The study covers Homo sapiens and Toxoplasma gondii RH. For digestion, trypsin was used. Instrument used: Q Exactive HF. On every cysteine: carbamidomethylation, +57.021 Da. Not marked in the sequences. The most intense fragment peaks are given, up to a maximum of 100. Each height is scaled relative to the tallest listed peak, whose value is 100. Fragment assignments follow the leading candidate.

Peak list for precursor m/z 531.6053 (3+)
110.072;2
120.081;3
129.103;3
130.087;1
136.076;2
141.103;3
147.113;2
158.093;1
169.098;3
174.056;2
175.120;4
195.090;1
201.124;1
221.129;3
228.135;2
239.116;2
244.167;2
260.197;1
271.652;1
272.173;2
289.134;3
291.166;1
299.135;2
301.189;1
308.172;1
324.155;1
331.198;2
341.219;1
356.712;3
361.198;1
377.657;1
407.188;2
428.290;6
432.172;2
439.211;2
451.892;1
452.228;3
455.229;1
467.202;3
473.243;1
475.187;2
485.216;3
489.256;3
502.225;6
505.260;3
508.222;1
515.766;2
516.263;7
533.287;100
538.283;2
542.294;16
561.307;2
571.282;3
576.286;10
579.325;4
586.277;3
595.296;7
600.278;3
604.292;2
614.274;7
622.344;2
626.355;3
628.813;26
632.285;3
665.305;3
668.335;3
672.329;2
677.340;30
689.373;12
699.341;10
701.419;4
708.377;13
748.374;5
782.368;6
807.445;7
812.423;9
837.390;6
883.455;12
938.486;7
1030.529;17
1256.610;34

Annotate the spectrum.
{"175.120": "y1 +R", "361.198": "y2 +W", "489.256": "y3 +Q", "576.286": "y4 +S", "689.373": "y5 +L", "883.455": "y7 +GH", "1030.529": "y8 +F", "515.766": "y8²⁺", "1256.610": "y10 +PE", "628.813": "y10²⁺", "677.340": "y11²⁺ +P", "169.098": "b2 +AP", "158.093": "y1-NH3", "571.282": "y9-H2O²⁺", "668.335": "y11-H2O²⁺", "141.103": "a2", "308.172": "int(GHL)", "324.155": "int(PPE)", "665.305": "int(PPEFGH)", "110.072": "imm H", "120.081": "imm F"}

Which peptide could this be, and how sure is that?
APAPPEFGHLSQWR
Posterior probability: 0.99

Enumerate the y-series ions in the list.
y1, y2, y3, y4, y5, y7, y8, y10 and y11.

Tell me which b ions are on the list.
b2.

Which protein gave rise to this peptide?
TPR repeat region protein (BN1205_076455, A0A0F7V180, Toxoplasma gondii), residues 175 to 188.

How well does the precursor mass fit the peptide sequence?
The m/z calculates to 531.6038, so the error is +2.8 ppm.